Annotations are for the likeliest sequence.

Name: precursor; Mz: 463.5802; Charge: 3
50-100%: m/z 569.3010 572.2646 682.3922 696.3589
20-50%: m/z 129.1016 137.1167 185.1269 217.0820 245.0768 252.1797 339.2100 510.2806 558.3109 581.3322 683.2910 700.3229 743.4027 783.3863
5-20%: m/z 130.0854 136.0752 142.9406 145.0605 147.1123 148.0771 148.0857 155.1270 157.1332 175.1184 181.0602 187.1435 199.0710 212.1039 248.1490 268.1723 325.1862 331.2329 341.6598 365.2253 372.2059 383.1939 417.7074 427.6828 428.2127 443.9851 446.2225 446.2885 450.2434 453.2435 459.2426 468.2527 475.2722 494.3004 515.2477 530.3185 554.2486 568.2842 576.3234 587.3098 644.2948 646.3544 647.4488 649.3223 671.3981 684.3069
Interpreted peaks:
ion	m/z
y1	185.13
PGG internal	212.10
b2-H2O	248.15
PGGL internal	325.19
y6-H2O²⁺	341.66
b3	365.23
y3	428.21
PGGLQ internal	453.24
y4	515.25
b6-H2O	558.31
y5	572.26
b6	576.32
b7-H2O	671.40
y6-NH3	683.29
y6	700.32
First choice: EK[Label:13C(6)15N(2)]VPGGLQGSQDR[Label:13C(6)15N(4)], very strong
Modifications: a heavy SILAC label on K2 and a heavy SILAC label on R13 | Molecular formula: C44[13C]12H95N13[15N]6O21 | Monoisotopic mass: 1387.7175 Da | Precursor error: +0.9 ppm | Bond coverage: 7 of 12 | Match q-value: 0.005 | Protein match: YLP motif-containing protein 1 (YLPM1, P49750) | Residues: 1091-1103 | Species: Homo sapiens | Order not shown by the fragments: E1-V3, P4-G6, Q11-D12

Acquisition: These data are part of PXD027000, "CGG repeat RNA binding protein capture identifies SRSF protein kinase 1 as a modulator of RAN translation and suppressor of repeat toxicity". Sample origin: Homo sapiens. Sample conditions: strain: HEK293T; material: cells; extract: FLAG pull-down of PP7-tagged RNA. The digestion used trypsin. MS instrument: Orbitrap Fusion | fragmentation: HCD.